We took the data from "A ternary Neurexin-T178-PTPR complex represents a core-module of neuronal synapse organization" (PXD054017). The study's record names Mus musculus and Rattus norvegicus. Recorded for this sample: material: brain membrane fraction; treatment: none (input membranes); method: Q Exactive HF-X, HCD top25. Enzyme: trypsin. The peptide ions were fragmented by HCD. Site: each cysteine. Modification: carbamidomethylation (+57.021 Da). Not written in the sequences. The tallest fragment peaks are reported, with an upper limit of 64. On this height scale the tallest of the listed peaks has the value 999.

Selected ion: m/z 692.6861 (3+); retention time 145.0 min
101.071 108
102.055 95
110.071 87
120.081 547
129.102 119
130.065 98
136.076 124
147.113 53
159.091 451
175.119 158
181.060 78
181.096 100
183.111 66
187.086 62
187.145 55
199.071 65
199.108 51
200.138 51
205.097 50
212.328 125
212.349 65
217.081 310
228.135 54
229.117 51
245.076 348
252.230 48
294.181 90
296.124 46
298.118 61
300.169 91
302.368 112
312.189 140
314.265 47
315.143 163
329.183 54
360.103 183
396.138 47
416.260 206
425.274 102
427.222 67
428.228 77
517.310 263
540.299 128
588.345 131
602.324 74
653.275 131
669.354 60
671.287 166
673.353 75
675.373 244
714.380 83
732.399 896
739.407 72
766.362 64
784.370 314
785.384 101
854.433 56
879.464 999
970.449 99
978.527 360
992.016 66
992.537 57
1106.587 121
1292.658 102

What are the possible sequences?
#1 DEDPTLLWQVFGSATGLAR	confident

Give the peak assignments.
175.119: y1
416.260: y4
517.310: y5
588.345: y6
675.373: y7
732.399: y8
879.464: y9
978.527: y10
1106.587: y11
1292.658: y12
245.076: b2
360.103: b3
671.287: b6
784.370: b7
970.449: b8
329.183: y7-H2O++
714.380: y8-H2O
653.275: b6-H2O
766.362: b7-H2O
217.081: a2
181.096: PT-H2O internal
199.108: PT internal
200.138: QV-CO internal
205.097: FG internal
228.135: QV internal
294.181: PTL-H2O internal
300.169: LW internal
312.189: PTL internal
315.143: WQ internal
425.274: PTLL internal
427.222: DPTL internal
428.228: LWQ internal
739.407: PTLLWQ internal
101.071: imm Q
102.055: imm E
120.081: imm F
159.091: imm W
785.384: b7 isotope

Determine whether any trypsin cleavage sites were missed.
It has none.